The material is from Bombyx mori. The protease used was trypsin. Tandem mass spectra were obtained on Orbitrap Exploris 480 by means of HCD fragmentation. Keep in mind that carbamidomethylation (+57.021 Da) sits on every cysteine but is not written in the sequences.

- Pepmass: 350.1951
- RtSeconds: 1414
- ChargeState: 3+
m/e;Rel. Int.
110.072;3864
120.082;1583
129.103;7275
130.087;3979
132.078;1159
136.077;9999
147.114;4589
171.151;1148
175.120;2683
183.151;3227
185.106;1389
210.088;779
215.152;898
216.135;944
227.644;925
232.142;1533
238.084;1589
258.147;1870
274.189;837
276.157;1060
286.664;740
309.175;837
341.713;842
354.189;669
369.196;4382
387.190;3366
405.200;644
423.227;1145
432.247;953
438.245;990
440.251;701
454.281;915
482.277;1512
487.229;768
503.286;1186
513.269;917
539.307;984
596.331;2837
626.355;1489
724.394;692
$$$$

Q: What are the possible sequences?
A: PINQGGIHGR
ID confidence: high
Alternative assignments: none close

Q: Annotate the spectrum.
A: 110.072 imm. H, 175.120 y1, 183.151 a2, 185.106 y3^2, 232.142 y2, 354.189 y7-17^2, 369.196 y3, 482.277 y4, 539.307 y5, 596.331 y6, 724.394 y7

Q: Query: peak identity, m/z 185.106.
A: Identity of m/z 185.106: y3^2 - the last 3 residues (HGR), charge 2+.